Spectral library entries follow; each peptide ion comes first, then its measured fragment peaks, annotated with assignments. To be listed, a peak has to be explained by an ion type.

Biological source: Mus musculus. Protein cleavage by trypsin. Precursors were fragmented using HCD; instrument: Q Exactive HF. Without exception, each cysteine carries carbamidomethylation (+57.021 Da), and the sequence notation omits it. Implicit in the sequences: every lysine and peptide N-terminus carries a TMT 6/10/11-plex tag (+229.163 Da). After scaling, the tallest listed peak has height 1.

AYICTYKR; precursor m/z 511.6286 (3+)
133.043|0.083 (Imm-C(cam))
136.076|0.484 (Imm-Y)
158.092|0.092 (y1-NH3+)
175.119|0.360 (y1+)
230.170|1.000 (whole tag)
273.212|0.147 (a1+)
301.207|0.321 (b1+)
464.271|0.340 (b2+)
515.349|0.053 (y2-NH3+)
577.355|0.138 (b3+)
616.835|0.029 (y7++)
737.386|0.059 (b4+)
779.461|0.031 (y4-NH3+)
939.492|0.036 (y5-NH3+)
956.518|0.060 (y5+)
How sure: confident, 98%

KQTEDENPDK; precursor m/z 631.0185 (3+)
230.171|1.000 (whole tag)
294.682|0.025 (y3++)
376.276|0.654 (y1+)
473.293|0.044 (b4++)
474.277|0.038 (y2-NH3+)
491.304|0.178 (y2+)
530.806|0.295 (b5++)
587.429|0.098 (b1+)
588.356|0.586 (y3+)
595.326|0.031 (b6++)
643.801|0.027 (y9-H2O++)
652.349|0.047 (b7++)
702.399|0.044 (y4+)
758.390|0.044 (b9++)
831.441|0.033 (y5+)
946.471|0.027 (y6+)
1060.605|0.170 (b5+)
1303.687|0.043 (b7+)
How sure: confident, 99%

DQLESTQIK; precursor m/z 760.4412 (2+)
230.170|1.000 (whole tag)
345.197|0.532 (b1+)
376.275|0.538 (y1+)
445.261|0.187 (a2+)
473.256|0.445 (b2+)
489.360|0.263 (y2+)
558.345|0.126 (a3+)
586.340|0.268 (b3+)
600.393|0.045 (y3-NH3+)
617.419|0.118 (y3+)
687.388|0.075 (a4+)
715.383|0.302 (b4+)
718.467|0.084 (y4+)
774.420|0.046 (a5+)
802.415|0.148 (b5+)
805.499|0.171 (y5+)
875.467|0.051 (a6+)
885.452|0.072 (b6-H2O+)
903.462|0.066 (b6+)
934.541|0.074 (y6+)
1003.526|0.050 (a7+)
1013.510|0.061 (b7-H2O+)
1031.519|0.141 (b7+)
1047.623|0.048 (y7+)
1144.606|0.051 (b8+)
How sure: confident, 99%

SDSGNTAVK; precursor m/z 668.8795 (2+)
230.170|1.000 (whole tag)
289.207|0.076 (a1+)
317.202|0.093 (b1+)
376.275|0.478 (y1+)
414.219|0.021 (b2-H2O+)
432.229|0.489 (b2+)
475.344|0.168 (y2+)
491.266|0.023 (a3+)
519.263|0.066 (b3+)
546.382|0.147 (y3+)
576.284|0.082 (b4+)
647.431|0.098 (y4+)
659.873|0.022 (precursor-H2O++)
662.332|0.032 (a5+)
690.326|0.205 (b5+)
761.471|0.023 (y5+)
763.380|0.095 (a6+)
773.363|0.072 (b6-H2O+)
791.374|0.256 (b6+)
834.415|0.082 (a7+)
844.398|0.070 (b7-H2O+)
862.412|0.299 (b7+)
905.525|0.134 (y7+)
933.485|0.026 (a8+)
961.480|0.087 (b8+)
1020.553|0.049 (y8+)
How sure: confident, 99%

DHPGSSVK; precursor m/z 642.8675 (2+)
155.082|0.025 (internal PG)
230.170|0.878 (whole tag)
235.119|0.137 (internal HP)
242.114|0.035 (internal PGS)
329.145|0.031 (internal PGSS)
345.197|1.000 (b1+)
376.275|0.430 (y1+)
454.261|0.455 (a2+)
475.345|0.096 (y2+)
482.256|0.430 (b2+)
562.377|0.100 (y3+)
633.864|0.028 (precursor-H2O++)
649.408|0.139 (y4+)
706.431|0.248 (y5+)
723.363|0.039 (b5+)
792.385|0.036 (b6-H2O+)
803.484|0.802 (y6+)
940.540|0.067 (y7+)
How sure: fairly confident, 90%

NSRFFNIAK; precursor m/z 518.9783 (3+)
120.081|0.976 (Imm-F)
230.170|1.000 (whole tag)
262.119|0.059 (internal FN)
344.212|0.117 (b1+)
376.275|0.351 (y1+)
431.245|0.096 (b2+)
447.313|0.522 (y2+)
498.268|0.109 (b6++)
560.398|0.173 (y3+)
570.320|0.370 (b3-NH3+)
674.440|0.095 (y4+)
717.389|0.309 (b4-NH3+)
821.508|0.073 (y5+)
864.456|0.086 (b5-NH3+)
978.500|0.114 (b6-NH3+)
995.527|0.069 (b6+)
How sure: confident, 99%